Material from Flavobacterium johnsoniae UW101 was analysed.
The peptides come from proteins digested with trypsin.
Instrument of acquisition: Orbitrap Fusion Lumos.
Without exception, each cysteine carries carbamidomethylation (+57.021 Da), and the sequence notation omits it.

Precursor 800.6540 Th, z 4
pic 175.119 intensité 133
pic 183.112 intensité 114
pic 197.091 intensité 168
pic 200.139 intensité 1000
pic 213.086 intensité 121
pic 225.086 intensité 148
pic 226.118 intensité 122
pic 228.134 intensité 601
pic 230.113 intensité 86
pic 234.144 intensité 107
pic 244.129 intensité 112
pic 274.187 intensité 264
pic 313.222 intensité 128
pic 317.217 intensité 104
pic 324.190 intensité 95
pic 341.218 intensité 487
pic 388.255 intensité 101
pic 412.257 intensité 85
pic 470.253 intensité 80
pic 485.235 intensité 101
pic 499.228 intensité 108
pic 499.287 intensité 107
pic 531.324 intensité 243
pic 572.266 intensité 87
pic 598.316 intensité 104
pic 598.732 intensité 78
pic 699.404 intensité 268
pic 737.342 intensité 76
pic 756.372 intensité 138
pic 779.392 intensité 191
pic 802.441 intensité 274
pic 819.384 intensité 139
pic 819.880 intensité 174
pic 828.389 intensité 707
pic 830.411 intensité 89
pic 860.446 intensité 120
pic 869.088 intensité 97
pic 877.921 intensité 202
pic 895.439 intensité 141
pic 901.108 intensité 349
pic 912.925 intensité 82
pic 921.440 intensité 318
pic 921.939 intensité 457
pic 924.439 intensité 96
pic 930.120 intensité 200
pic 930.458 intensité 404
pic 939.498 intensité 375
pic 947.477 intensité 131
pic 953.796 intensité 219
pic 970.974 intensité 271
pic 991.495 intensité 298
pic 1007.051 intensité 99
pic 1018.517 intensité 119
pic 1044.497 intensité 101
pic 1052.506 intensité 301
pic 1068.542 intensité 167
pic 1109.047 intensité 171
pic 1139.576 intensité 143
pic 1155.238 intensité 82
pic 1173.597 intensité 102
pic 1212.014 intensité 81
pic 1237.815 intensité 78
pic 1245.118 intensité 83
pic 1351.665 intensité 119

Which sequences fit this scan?
NLLASPDGSKIYVSVGSGSNNAEHGVDKEVR (high)

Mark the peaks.
175.119: y1; 200.139: a2; 213.086: int. PD; 228.134: b2; 244.129: int. DK; 274.187: y2; 313.222: a3; 324.190: b3-NH3; 341.218: b3; 412.257: b4; 470.253: y8 2+; 485.235: int. PDGSK; 499.287: b5; 531.324: y4; 598.316: int. PDGSKI; 802.441: y7; 819.384: y16-H2O 2+; 819.880: y16-NH3 2+; 828.389: y16 2+; 830.411: y24 3+; 877.921: y17 2+; 901.108: y26 3+; 912.925: y18-NH3 2+; 921.440: y18 2+; 921.939: y18 2+ 13C; 930.120: y27 3+; 930.458: y27 3+ 13C; 939.498: y8; 953.796: y28 3+; 970.974: y19 2+; 991.495: y29 3+; 1052.506: y20 2+; 1068.542: y9; 1109.047: y21 2+; 1139.576: y10; 1245.118: y24 2+

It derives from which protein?
Glucose/sorbosone dehydrogenase-like protein (Fjoh_0422, A5FMV9), residues 192 to 222.

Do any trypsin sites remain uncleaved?
After K10 and K28; 2 in total.